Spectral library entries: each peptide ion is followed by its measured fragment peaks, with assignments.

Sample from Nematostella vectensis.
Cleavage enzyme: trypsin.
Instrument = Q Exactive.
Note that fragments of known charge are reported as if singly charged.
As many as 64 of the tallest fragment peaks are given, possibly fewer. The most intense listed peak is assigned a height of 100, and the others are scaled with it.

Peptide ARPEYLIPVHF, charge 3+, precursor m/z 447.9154
101.071 ... 4%,
102.055 ... 15% "E immonium",
104.053 ... 3%,
110.072 ... 76% "H immonium",
120.081 ... 65% "F immonium",
129.102 ... 20%,
130.050 ... 4%,
130.086 ... 5%,
132.102 ... 7%,
136.076 ... 48% "Y immonium",
138.066 ... 8%,
143.118 ... 11%,
147.113 ... 9%,
149.023 ... 12%,
156.077 ... 63%,
159.092 ... 10%,
166.086 ... 4% "y(1)",
169.134 ... 3% "int PV-CO",
183.149 ... 3% "int IP-CO",
197.128 ... 6% "int PV",
199.180 ... 3%,
205.099 ... 4%,
211.119 ... 8% "b(2)-NH3",
211.144 ... 4% "int IP",
215.139 ... 47%,
226.154 ... 5%,
227.102 ... 4% "int PE",
228.146 ... 7% "b(2)",
233.147 ... 5%,
235.145 ... 5%,
237.135 ... 9% "int VH",
243.134 ... 19%,
244.165 ... 9%,
251.103 ... 11%,
263.138 ... 10%,
265.130 ... 9%,
285.135 ... 15% "y(2)-H2O",
301.127 ... 7%,
303.145 ... 88% "y(2)",
306.159 ... 4%,
319.140 ... 35%,
334.153 ... 10%,
334.187 ... 26% "int PVH",
361.026 ... 13%,
402.213 ... 7% "y(3)",
454.241 ... 33% "b(4)",
481.255 ... 5% "y(4)-H2O",
486.309 ... 5%,
499.267 ... 79% "y(4)",
505.219 ... 8%,
589.309 ... 22% "a(5)",
612.350 ... 10% "y(5)",
617.303 ... 71% "b(5)",
652.288 ... 19%,
702.393 ... 52% "a(6)",
730.388 ... 100% "b(6)",
746.461 ... 4%,
763.322 ... 3%,
781.325 ... 5%,
815.477 ... 4% "a(7)",
823.389 ... 13%,
843.467 ... 4% "b(7)",
1062.634 ... 4%,
1216.641 ... 6%
Match probability: 99%

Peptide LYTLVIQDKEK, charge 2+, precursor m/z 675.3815
101.071 ... 20% "Q immonium",
102.055 ... 9% "E immonium",
104.053 ... 10%,
110.072 ... 22%,
120.081 ... 9%,
126.055 ... 28%,
129.102 ... 82% "y(1)-H2O",
130.086 ... 17% "y(1)-NH3",
136.076 ... 65% "Y immonium",
143.118 ... 8%,
147.113 ... 35% "y(1)",
159.091 ... 9%,
171.113 ... 11%,
173.128 ... 15%,
175.119 ... 8%,
183.113 ... 11%,
185.165 ... 16% "int LV-CO",
187.144 ... 21% "int TL-CO",
197.128 ... 10% "int TL-H2O",
201.123 ... 32%,
204.086 ... 10%,
213.160 ... 15% "int LV",
215.139 ... 23% "int TL",
216.134 ... 7%,
217.136 ... 18%,
218.150 ... 4%,
235.108 ... 4%,
240.135 ... 13%,
242.151 ... 15% "int IQ",
245.132 ... 7%,
249.160 ... 79% "a(2)",
260.197 ... 13%,
277.155 ... 39% "b(2)",
283.142 ... 7%,
284.196 ... 6%,
301.151 ... 7%,
314.207 ... 8% "int TLV",
347.191 ... 7%,
360.192 ... 25% "b(3)-H2O",
378.202 ... 36% "b(3)",
404.251 ... 14% "y(3)",
430.248 ... 4% "y(7)(2+)",
473.279 ... 14% "b(4)-H2O",
477.273 ... 10% "int YTLV",
486.789 ... 4% "y(8)(2+)",
491.287 ... 9% "b(4)",
519.280 ... 16% "y(4)",
544.775 ... 13%,
572.343 ... 4% "b(5)-H2O",
647.336 ... 22% "y(5)",
760.420 ... 73% "y(6)",
791.395 ... 15%,
859.489 ... 66% "y(7)",
972.579 ... 37% "y(8)",
978.486 ... 12%,
996.425 ... 9%,
1055.612 ... 11% "y(9)-H2O",
1073.622 ... 100% "y(9)",
1146.665 ... 16%,
1218.671 ... 7% "y(10)-H2O",
1236.675 ... 26% "y(10)",
1331.757 ... 24%,
1764.793 ... 9%,
1796.888 ... 22%
Match probability: 90%

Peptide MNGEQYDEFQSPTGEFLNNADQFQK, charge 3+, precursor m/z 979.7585
238.118 ... 5%,
244.093 ... 19% "int DQ",
244.165 ... 24%,
245.076 ... 4% "int DE",
246.091 ... 5% "b(2)",
257.161 ... 5% "y(2)-H2O",
258.144 ... 16% "y(2)-NH3",
275.171 ... 12% "y(2)",
276.134 ... 16% "int FQ",
301.115 ... 5% "int NGE",
303.111 ... 6% "b(3)",
315.129 ... 6% "int GEQ",
357.175 ... 5%,
363.166 ... 5% "int FQS",
385.171 ... 17% "int PTGE",
391.160 ... 22% "int DQF",
395.192 ... 9%,
408.141 ... 4% "int YDE",
422.241 ... 25% "y(3)",
432.154 ... 5% "b(4)",
454.192 ... 4%,
472.206 ... 10%,
532.230 ... 4%,
533.269 ... 14% "y(4)-NH3",
536.197 ... 4% "int EQYD",
541.303 ... 4%,
543.185 ... 4% "b(5)-NH3",
550.298 ... 21% "y(4)",
555.219 ... 4%,
560.213 ... 3% "b(5)",
601.263 ... 4%,
638.349 ... 66%,
646.319 ... 4%,
665.327 ... 24% "y(5)",
706.251 ... 5% "b(6)-NH3",
723.266 ... 4%,
736.357 ... 23% "y(6)",
838.302 ... 7% "b(7)",
850.401 ... 35% "y(7)",
945.418 ... 4%,
947.420 ... 12% "y(8)-NH3",
964.448 ... 100% "y(8)",
967.343 ... 17% "b(8)",
971.479 ... 4%,
1059.490 ... 7%,
1077.533 ... 47% "y(9)",
1114.415 ... 5% "b(9)",
1118.532 ... 6%,
1177.665 ... 4%,
1224.601 ... 42% "y(10)",
1226.619 ... 5%,
1242.481 ... 6% "b(10)",
1311.488 ... 5% "b(11)-H2O",
1312.510 ... 4%,
1329.504 ... 14% "b(11)",
1353.626 ... 3%,
1405.612 ... 6%,
1410.662 ... 11% "y(12)",
1511.713 ... 5% "y(13)",
1591.737 ... 9% "y(14)-NH3",
1608.740 ... 6%,
1608.763 ... 44% "y(14)",
1695.789 ... 12% "y(15)",
1987.910 ... 21%
Match probability: 99%

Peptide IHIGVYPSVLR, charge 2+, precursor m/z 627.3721
101.071 ... 7%,
110.072 ... 32% "H immonium",
120.081 ... 14%,
129.102 ... 8%,
130.087 ... 4%,
136.075 ... 5% "Y immonium",
143.118 ... 15%,
147.112 ... 7%,
159.092 ... 3%,
166.061 ... 35%,
171.113 ... 5%,
172.072 ... 7%,
173.128 ... 8%,
175.119 ... 13% "y(1)",
178.134 ... 5%,
183.113 ... 4%,
185.128 ... 5%,
201.123 ... 70%,
207.161 ... 3%,
215.139 ... 13%,
223.155 ... 19% "a(2)",
229.118 ... 32%,
234.124 ... 25%,
243.134 ... 24%,
246.182 ... 3%,
251.150 ... 100% "b(2)",
286.140 ... 51%,
298.212 ... 3%,
314.172 ... 5%,
356.217 ... 11%,
364.234 ... 25% "b(3)",
371.229 ... 6%,
379.162 ... 3%,
421.255 ... 3% "b(4)",
427.257 ... 8%,
518.309 ... 4%,
537.305 ... 5%,
570.830 ... 17% "y(10)(2+)",
571.340 ... 13%,
584.309 ... 8%,
596.817 ... 3%,
603.324 ... 3%,
624.334 ... 12%,
632.350 ... 3%,
714.351 ... 44%,
734.419 ... 14% "y(6)",
753.376 ... 11%,
769.416 ... 4%,
779.390 ... 8%,
827.433 ... 6%,
829.451 ... 6%,
830.406 ... 3%,
833.498 ... 6%,
854.425 ... 56%,
890.508 ... 67% "y(8)",
898.474 ... 14%,
967.509 ... 4%,
1003.592 ... 74% "y(9)",
1006.515 ... 3%,
1011.560 ... 10%,
1024.530 ... 26%,
1081.590 ... 4%,
1419.716 ... 4%,
1654.847 ... 6%
Match probability: 99%